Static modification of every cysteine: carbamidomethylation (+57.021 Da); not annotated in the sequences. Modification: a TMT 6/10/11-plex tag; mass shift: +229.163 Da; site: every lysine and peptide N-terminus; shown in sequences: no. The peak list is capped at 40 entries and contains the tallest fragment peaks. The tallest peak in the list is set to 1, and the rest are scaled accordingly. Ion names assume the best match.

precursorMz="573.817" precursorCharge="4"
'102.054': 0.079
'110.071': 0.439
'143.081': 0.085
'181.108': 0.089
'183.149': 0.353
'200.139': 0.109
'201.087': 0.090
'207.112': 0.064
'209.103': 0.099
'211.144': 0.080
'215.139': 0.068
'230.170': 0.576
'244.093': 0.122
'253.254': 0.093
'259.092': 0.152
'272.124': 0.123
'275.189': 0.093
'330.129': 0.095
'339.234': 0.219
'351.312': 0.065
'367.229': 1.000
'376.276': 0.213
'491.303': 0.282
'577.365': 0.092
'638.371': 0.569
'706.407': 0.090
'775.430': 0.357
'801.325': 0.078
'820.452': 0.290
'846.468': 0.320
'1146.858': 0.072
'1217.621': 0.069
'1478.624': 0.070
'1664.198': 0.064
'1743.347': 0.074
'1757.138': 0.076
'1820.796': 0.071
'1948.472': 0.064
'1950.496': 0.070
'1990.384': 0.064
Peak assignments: 102.054 [imm E], 110.071 [imm H], 143.081 [int(AA)], 181.108 [int(AH-28)], 183.149 [int(PI-28)], 201.087 [int(AE)], 209.103 [int(AH)], 211.144 [int(PI)], 230.170 [intact tag], 244.093 [int(EN)], 259.092 [int(EE)], 272.124 [int(AAE)], 330.129 [int(AEE)], 339.234 [a1], 367.229 [b1], 376.276 [y1], 491.303 [y2], 577.365 [b3], 638.371 [y3], 706.407 [b4], 775.430 [y4], 820.452 [b5], 846.468 [y5]
Interpretation: HPIENIAAEEIAHFDK (0.99)
Monoisotopic mass: 2291.2316 Da
Intensity explained: 82%
Backbone bonds with an ion: 9 of 15
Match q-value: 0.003
Specificity: one end was not made by the enzyme

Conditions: Organism(s): Mytilus galloprovincialis. The digesting enzyme was trypsin. The spectra were recorded on LTQ Orbitrap Elite.